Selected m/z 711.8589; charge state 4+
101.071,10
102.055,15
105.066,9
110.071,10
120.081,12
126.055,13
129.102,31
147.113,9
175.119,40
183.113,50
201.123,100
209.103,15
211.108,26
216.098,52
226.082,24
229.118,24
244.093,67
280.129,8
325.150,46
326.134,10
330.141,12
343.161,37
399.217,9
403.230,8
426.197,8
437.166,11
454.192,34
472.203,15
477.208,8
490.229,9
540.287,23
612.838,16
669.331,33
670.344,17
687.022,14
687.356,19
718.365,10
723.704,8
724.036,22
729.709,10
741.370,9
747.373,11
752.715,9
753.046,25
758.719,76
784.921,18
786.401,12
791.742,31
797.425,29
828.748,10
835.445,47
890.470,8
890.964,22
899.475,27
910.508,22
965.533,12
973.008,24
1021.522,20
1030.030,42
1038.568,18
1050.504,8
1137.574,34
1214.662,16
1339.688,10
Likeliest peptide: EVNEVSQNFQTTKDSVQLKEHLDR
P(correct): 0.99
PTMs: none
Chemical formula: C120H194N36O44
Matched intensity: 76%
Bond coverage: 19 of 23
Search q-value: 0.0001
Source protein: Protein Niban 1 (NIBAN1, Q9BZQ8)
Precursor neutral mass: 2843.406 Da
Annotation: 175.119 is y1 +R; 403.230 is y3 +LD; 540.287 is y4 +H; 669.331 is y5 +E; 797.425 is y6 +K; 399.217 is y6++; 910.508 is y7 +L; 1038.568 is y8 +Q; 612.838 is y10++ +SV; 1339.688 is y11 +D; 784.921 is y13++ +TK; 835.445 is y14++ +T; 899.475 is y15++ +Q; 973.008 is y16++ +F; 1030.030 is y17++ +N; 687.022 is y17+++; 729.709 is y18+++ +Q; 1137.574 is y19++ +S; 758.719 is y19+++; 791.742 is y20+++ +V; 229.118 is b2 +EV; 343.161 is b3 +N; 472.203 is b4 +E; 890.470 is y15-H2O++; 890.964 is y15-NH3++; 211.108 is b2-H2O; 325.150 is b3-H2O; 326.134 is b3-NH3; 454.192 is b4-H2O; 102.055 is a1; 201.123 is a2; 216.098 is int. SQ; 226.082 is int. NE-H2O; 244.093 is int. NE; 330.141 is int. SQN; 477.208 is int. SQNF; 101.071 is imm(Q); 110.071 is imm(H); 120.081 is imm(F); 687.356 is y17+++ iso1

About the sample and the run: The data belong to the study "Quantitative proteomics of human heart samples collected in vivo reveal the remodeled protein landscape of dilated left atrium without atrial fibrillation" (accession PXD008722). This one is from Homo sapiens. Digestion of the proteins employed trypsin. The spectra come from Q Exactive, and fragmentation was by HCD.